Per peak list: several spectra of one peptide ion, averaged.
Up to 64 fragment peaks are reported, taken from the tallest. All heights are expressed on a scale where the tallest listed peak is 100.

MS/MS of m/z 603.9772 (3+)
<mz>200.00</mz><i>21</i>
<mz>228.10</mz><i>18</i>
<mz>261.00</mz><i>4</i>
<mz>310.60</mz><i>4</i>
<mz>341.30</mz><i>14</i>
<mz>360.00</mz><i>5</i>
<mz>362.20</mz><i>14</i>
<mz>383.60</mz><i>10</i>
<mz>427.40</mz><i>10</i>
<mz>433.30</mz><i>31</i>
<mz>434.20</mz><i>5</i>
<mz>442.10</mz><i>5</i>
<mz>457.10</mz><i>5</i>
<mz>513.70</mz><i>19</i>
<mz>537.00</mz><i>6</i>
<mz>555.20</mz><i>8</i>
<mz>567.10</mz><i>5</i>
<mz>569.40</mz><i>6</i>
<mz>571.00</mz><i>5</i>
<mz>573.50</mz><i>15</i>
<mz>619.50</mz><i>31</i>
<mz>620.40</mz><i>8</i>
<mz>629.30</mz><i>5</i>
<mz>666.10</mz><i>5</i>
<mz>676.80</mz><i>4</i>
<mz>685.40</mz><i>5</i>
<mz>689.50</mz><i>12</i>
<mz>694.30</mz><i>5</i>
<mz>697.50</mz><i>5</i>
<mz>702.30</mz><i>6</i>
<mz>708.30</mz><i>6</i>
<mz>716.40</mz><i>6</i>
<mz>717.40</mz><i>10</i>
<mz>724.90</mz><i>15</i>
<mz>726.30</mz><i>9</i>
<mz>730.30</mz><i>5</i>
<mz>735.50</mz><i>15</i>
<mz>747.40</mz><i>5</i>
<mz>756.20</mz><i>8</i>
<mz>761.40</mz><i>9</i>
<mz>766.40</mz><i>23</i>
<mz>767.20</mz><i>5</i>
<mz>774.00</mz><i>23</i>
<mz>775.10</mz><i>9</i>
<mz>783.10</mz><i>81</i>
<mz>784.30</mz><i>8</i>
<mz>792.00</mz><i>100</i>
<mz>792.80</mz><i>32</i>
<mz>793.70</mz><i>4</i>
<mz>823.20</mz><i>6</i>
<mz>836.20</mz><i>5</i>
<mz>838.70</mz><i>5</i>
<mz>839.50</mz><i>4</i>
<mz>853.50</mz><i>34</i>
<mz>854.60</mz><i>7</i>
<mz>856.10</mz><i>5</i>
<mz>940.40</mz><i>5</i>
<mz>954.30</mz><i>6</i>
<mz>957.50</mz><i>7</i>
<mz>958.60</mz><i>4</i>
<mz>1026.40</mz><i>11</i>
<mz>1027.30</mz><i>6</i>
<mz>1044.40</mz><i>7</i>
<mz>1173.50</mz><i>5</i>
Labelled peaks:
228.10  b2
341.30  b3
362.20  y3
427.40  y7++
433.30  y4
434.20  y4 M+1
571.00  y9++
619.50  y5
620.40  y5 M+1
689.50  b11++
724.90  b12++
735.50  y12++
766.40  y6
783.10  y13-H2O++
792.00  y13++
853.50  y7
854.60  y7 M+1
957.50  b8
958.60  b8 M+1
Putative IDs: {"NILTLDWTSFWATNK": 0.99}
PTMs: none; Calculated mass: 1808.9097 Da; Intensity explained: 55%; Protein: Probable glutamate--tRNA ligase, cytoplasmic (gus1, O13775); Residues: 492-506

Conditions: This sample is of Schizosaccharomyces pombe origin. Acquired with CID fragmentation. Fragment m/z values are accurate only to about 0.5.